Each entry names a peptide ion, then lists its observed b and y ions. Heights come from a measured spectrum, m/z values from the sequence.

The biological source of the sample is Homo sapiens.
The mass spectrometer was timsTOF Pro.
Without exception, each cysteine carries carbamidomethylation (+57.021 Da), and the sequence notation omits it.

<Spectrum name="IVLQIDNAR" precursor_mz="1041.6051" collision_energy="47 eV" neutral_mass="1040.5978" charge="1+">
<productMz>326.244 360.199 454.302 475.226 567.386 716.369 796.456 829.453 867.493</productMz>
<rel>44.3 100.0 32.3 94.0 60.6 4.9 12.0 27.3 62.8</rel>
<annotation>"b3" "y3" "b4" "y4" "b5" "y6" "b7" "y7" "b8"</annotation>
</Spectrum>

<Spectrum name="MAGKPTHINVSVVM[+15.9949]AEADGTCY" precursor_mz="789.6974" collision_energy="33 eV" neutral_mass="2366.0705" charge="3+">
<productMz>342.112 388.201 443.159 500.181 525.282 568.798 586.302 615.208 618.332 667.866 686.245 723.361 741.384 776.902 815.288 836.445 841.424 876.942 886.325 934.456 950.488 962.966 1013.490 1033.360 1049.556 1083.004 1093.506 1132.429 1136.588 1235.656 1334.725 1481.760</productMz>
<rel>87.5 26.4 27.1 30.6 34.7 41.0 17.4 26.4 27.8 93.1 30.9 26.0 26.7 31.6 29.2 20.5 11.1 58.0 29.9 34.0 25.3 100.0 25.7 10.4 24.7 41.7 27.8 16.0 24.0 17.4 17.0 15.3</rel>
<annotation>"y2" "b4" "y3" "y4" "b10^2" "b11^2" "b6" "y5" "b12^2" "b13^2" "y6" "b7" "b14^2" "b15^2" "y7" "b8" "b16^2" "b17^2" "y8" "b18^2" "b9" "b19^2" "b20^2" "y9" "b10" "y20^2" "b21^2" "y10" "b11" "b12" "b13" "b14"</annotation>
</Spectrum>

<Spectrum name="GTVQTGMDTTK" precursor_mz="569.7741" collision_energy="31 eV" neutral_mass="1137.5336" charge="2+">
<productMz>349.208 464.235 487.251 595.276 652.297 675.313 753.345 881.403 980.472</productMz>
<rel>100.0 21.9 60.5 61.3 84.0 37.0 88.2 78.2 49.6</rel>
<annotation>"y3" "y4" "b5" "y5" "y6" "b7" "y7" "y8" "y9"</annotation>
</Spectrum>

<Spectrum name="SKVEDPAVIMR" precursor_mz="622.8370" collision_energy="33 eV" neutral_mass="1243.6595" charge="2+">
<productMz>315.203 444.245 518.312 559.272 589.349 686.402 727.362 801.429 826.430 930.471 939.515 1029.540</productMz>
<rel>67.5 55.6 50.3 14.6 51.0 100.0 45.0 46.4 7.9 39.1 47.0 61.6</rel>
<annotation>"b3" "b4" "y4" "b5" "y5" "y6" "b7" "y7" "b8" "y8" "b9" "y9"</annotation>
</Spectrum>

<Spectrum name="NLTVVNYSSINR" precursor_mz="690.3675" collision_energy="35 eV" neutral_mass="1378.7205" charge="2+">
<productMz>527.319 576.310 739.373 804.425 853.416 952.485 1051.553 1152.601</productMz>
<rel>26.9 25.6 20.0 62.5 100.0 60.6 56.2 23.1</rel>
<annotation>"b5" "y5" "y6" "b7" "y7" "y8" "y9" "y10"</annotation>
</Spectrum>

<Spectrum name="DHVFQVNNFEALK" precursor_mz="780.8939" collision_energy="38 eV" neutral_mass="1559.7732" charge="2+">
<productMz>253.093 352.162 460.277 499.230 627.289 835.431 934.499 954.443 1062.558 1209.626 1301.591 1308.695</productMz>
<rel>52.7 54.3 27.6 100.0 52.0 40.9 36.2 42.5 35.4 49.6 65.3 26.8</rel>
<annotation>"b2" "b3" "y4" "b4" "b5" "y7" "y8" "b8" "y9" "y10" "b11" "y11"</annotation>
</Spectrum>

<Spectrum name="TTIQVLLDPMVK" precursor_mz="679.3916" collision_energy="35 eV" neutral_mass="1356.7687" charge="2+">
<productMz>377.222 444.245 474.274 543.314 589.301 656.398 702.385 815.470 914.538 1042.597 1155.681</productMz>
<rel>51.5 47.4 100.0 27.2 57.8 19.1 55.5 58.9 68.2 48.6 69.9</rel>
<annotation>"y3" "b4" "y4" "b5" "y5" "b6" "y6" "y7" "y8" "y9" "y10"</annotation>
</Spectrum>

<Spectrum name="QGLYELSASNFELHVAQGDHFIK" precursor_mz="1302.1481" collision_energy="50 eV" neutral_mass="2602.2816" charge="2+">
<productMz>544.324 591.277 716.373 791.393 862.430 915.468 949.463 1014.537 1063.505 1151.596 1339.616 1654.834</productMz>
<rel>100.0 46.1 60.6 64.4 64.4 80.8 37.5 40.4 42.3 84.6 89.4 77.9</rel>
<annotation>"y4" "b5" "y6" "b7" "b8" "y8" "b9" "y9" "b10" "y10" "b12" "y14"</annotation>
</Spectrum>

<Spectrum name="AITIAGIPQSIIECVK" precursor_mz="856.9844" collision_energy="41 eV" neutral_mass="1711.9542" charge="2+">
<productMz>286.176 399.260 406.212 470.297 527.319 535.254 640.403 648.339 737.456 761.423 848.455 976.513 1073.566 1178.714 1186.650 1243.672 1314.709 1427.793 1528.840</productMz>
<rel>32.2 24.0 19.4 53.2 33.3 14.8 21.6 23.5 16.8 16.8 16.8 7.9 100.0 10.2 8.5 31.1 14.8 4.6 20.0</rel>
<annotation>"b3" "b4" "y3" "b5" "b6" "y4" "b7" "y5" "b8" "y6" "y7" "y8" "y9" "b12" "y10" "y11" "y12" "y13" "y14"</annotation>
</Spectrum>

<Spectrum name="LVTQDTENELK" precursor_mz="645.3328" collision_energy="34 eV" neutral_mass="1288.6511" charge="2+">
<productMz>733.373 848.400 976.458 1077.506 1176.574</productMz>
<rel>32.2 76.8 100.0 66.9 57.1</rel>
<annotation>"y6" "y7" "y8" "y9" "y10"</annotation>
</Spectrum>

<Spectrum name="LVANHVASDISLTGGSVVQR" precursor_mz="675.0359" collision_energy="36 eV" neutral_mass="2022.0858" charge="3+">
<productMz>402.246 458.764 501.314 535.299 588.346 634.367 645.368 661.359 702.389 705.404 792.436 803.437 813.434 907.463 916.521 1003.553 1020.547 1107.579 1220.663</productMz>
<rel>23.1 36.1 31.3 39.6 23.7 23.1 83.8 32.9 50.3 24.4 16.5 100.0 14.9 22.5 27.5 13.6 57.3 25.0 18.0</rel>
<annotation>"y3" "y9^2" "y4" "b5" "y5" "b6" "y6" "b13^2" "y7" "b7" "b8" "y8" "y16^2" "b9" "y9" "y10" "b10" "b11" "b12"</annotation>
</Spectrum>

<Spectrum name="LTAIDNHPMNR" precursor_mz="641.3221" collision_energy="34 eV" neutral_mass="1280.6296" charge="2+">
<productMz>215.139 286.176 289.162 399.260 420.202 517.255 628.330 654.314 765.389 768.357 883.384 996.468 1067.505</productMz>
<rel>17.6 55.2 27.9 47.3 52.1 70.9 100.0 55.2 24.2 33.9 59.4 34.5 50.9</rel>
<annotation>"b2" "b3" "y2" "b4" "y3" "y4" "b6" "y5" "b7" "y6" "y7" "y8" "y9"</annotation>
</Spectrum>

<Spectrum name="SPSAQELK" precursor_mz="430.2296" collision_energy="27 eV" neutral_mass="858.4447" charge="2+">
<productMz>260.197 343.161 389.239 517.298 588.335 675.367 772.420</productMz>
<rel>74.8 100.0 45.5 18.7 51.2 63.4 80.5</rel>
<annotation>"y2" "b4" "y3" "y4" "y5" "y6" "y7"</annotation>
</Spectrum>